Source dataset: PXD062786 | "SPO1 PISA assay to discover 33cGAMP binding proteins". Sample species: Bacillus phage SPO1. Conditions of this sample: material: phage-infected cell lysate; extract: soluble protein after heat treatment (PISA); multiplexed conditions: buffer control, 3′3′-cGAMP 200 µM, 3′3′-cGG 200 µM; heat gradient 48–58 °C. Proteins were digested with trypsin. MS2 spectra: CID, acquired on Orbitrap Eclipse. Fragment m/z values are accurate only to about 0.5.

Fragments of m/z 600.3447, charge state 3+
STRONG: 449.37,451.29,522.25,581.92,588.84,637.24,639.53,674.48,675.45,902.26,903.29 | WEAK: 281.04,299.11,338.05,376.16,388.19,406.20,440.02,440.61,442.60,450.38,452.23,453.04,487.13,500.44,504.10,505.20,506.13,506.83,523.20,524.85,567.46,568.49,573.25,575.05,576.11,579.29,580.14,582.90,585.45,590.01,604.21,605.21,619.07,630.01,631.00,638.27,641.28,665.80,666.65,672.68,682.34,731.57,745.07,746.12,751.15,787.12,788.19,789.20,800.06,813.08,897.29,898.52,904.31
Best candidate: (tmtpro)-TVVPSNPYDAK(tmtpro), 99%
PTMs: a TMTpro tag on the N-terminus and a TMTpro tag on K11 | Chemical formula: C69[13C]14H133N15[15N]4O24 | Monoisotopic mass: 1798.0122 Da | Mass error: +0.0 ppm | Share of listed intensity explained: 60% | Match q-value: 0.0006
Peak labels: 451.29 y1 | 522.25 y2 | 637.24 y3 | 897.29 y5 | 449.37 y5++ | 406.20 b1 | 505.20 b2 | 604.21 b3 | 902.26 b6 | 500.44 b7++ | 581.92 b8++ | 639.53 b9++ | 674.48 b10++ | 665.80 b10-H2O++ | 452.23 y1 isotope | 523.20 y2 isotope | 638.27 y3 isotope